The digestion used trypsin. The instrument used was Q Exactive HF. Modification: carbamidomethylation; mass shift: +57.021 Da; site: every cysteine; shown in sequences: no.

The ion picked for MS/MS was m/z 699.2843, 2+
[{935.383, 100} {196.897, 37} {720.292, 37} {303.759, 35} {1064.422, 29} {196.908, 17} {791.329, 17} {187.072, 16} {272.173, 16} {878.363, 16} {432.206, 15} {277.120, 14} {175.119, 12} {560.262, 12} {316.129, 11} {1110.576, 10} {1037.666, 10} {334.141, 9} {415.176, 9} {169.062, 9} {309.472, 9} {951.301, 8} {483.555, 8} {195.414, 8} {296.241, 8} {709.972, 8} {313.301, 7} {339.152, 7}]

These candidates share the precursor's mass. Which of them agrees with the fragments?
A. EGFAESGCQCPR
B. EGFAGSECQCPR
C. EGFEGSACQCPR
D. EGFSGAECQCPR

Option: C; peptide: EGFEGSACQCPR.

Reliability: 0.99
Fragment annotation: 175.119 y1 | 272.173 y2 | 432.206 y3 | 560.262 y4 | 720.292 y5 | 791.329 y6 | 878.363 y7 | 935.383 y8 | 1064.422 y9 | 187.072 b2 | 334.141 b3 | 415.176 y3-NH3 | 169.062 b2-H2O | 316.129 b3-H2O | 277.120 int FE